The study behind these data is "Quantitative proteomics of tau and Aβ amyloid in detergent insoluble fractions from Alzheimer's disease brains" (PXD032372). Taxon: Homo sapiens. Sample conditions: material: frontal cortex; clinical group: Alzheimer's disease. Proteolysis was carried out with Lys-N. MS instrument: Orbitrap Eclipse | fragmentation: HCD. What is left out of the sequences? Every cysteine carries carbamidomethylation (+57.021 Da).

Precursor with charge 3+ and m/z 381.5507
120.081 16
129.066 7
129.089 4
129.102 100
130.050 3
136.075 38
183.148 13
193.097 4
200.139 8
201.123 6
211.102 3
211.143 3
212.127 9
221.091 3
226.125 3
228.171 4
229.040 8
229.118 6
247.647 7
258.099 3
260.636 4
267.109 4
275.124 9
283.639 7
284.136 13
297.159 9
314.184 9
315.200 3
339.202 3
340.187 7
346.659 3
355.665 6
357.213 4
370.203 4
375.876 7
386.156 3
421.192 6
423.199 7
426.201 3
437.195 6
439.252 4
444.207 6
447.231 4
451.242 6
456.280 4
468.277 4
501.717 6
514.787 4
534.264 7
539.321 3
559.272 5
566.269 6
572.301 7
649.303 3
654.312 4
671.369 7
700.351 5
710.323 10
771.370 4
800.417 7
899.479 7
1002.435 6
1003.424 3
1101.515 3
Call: KVEVKEDAKP - very likely
Molecular formula: C50H87N13O17 | Calculated monoisotopic mass: 1141.6343 Da | Mass error: -3.5 ppm | Explained intensity: 11% | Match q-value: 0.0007 | Protein's organism: Homo sapiens | Observed mass: 1141.630 Da | Residues whose order the peaks leave open: K1-V2, E6-D7, K9-P10
Labelled peaks: {"b3-NH3": 340.187, "precursor-NH3³⁺": 375.876, "b8": 899.479, "y5": 559.272, "b2": 228.171, "b4": 456.280, "b3": 357.213, "b4-NH3": 439.252, "b2-NH3": 211.143, "b3-H2O": 339.202, "y3": 315.200}